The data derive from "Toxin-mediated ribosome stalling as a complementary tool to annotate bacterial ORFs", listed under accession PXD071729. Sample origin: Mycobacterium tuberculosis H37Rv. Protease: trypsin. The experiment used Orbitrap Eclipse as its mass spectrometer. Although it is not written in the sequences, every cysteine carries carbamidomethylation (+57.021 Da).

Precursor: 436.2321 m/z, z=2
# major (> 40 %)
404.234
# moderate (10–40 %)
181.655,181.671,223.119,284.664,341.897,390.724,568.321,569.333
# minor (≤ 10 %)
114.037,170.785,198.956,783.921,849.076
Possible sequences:
#1 M[Oxidation]RPAQPR (uncertain)
Peak assignments: 404.234 precursor-CH4SO++, 568.321 y5, 284.664 y5++